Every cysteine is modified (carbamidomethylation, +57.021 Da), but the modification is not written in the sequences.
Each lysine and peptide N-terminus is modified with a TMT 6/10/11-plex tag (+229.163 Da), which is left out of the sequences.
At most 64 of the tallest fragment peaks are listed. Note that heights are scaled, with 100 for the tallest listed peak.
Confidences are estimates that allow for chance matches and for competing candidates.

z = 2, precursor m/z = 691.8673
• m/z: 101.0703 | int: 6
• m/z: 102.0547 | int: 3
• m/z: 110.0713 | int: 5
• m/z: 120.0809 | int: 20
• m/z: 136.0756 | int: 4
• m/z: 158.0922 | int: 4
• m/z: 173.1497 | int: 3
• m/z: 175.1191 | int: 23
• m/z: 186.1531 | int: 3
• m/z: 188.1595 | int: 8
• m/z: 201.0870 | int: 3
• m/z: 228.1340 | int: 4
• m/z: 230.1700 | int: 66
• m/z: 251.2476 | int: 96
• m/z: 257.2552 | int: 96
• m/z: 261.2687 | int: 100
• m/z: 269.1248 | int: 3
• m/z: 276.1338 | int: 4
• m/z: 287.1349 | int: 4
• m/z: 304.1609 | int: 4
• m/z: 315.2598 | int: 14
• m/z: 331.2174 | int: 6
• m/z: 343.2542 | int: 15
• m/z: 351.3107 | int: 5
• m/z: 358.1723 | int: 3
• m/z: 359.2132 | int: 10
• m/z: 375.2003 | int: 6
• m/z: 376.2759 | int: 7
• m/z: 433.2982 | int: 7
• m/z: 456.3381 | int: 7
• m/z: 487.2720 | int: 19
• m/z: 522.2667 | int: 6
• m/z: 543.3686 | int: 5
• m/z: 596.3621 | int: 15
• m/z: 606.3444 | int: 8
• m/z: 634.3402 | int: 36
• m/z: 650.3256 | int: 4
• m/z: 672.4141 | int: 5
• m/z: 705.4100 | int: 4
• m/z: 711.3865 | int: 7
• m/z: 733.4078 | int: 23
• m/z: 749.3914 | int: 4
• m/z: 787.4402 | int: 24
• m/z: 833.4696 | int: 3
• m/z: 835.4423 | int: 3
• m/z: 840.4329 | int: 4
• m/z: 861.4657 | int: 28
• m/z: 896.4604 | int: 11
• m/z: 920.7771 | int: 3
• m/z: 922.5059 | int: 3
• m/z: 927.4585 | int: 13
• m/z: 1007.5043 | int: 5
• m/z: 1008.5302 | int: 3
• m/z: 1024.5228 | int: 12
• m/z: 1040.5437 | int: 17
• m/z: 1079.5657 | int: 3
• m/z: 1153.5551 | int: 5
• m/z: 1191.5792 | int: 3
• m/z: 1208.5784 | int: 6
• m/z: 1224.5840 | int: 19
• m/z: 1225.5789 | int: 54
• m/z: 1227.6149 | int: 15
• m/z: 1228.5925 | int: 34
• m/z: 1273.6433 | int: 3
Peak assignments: {"101.0703": "Q immonium", "102.0547": "E immonium", "120.0809": "F immonium", "158.0922": "y1-NH3", "175.1191": "y1", "230.1700": "intact tag", "287.1349": "y2-NH3", "304.1609": "y2", "331.2174": "a1", "358.1723": "y3-NH3", "359.2132": "b1", "375.2003": "y3", "487.2720": "b2", "522.2667": "y4", "606.3444": "a3", "634.3402": "b3", "650.3256": "y5", "705.4100": "a4", "733.4078": "b4", "749.3914": "y6", "833.4696": "a5", "861.4657": "b5", "896.4604": "y7", "1007.5043": "y8-NH3", "1008.5302": "b6", "1024.5228": "y8", "1079.5657": "b7", "1191.5792": "b8-NH3"}
Proposed sequence: EQFVQFAER - confident
Chemical formula: C60[13C]4H96N15[15N]O18; Calculated mass: 1381.7193 Da; Matched intensity: 35%; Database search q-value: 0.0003; From protein: Dynein heavy chain 1, cytosolic (MGAL_10B028898, A0A8B6BRE7); Protein positions: 2403-2411
Probably co-isolated: LLSEDYGK, 2+, precursor 691.90. Ions: y1 376.2759, y2 433.2982, b2 456.3381, b3 543.3686, y3 596.3621, b4 672.4141, y4 711.3865, b5 787.4402, y5 840.4329, y6 927.4585, y7 1040.5437

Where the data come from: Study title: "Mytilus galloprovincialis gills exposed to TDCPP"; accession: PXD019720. The sample originates from Mytilus galloprovincialis. Digestion: trypsin. The measurements were made on LTQ Orbitrap Elite.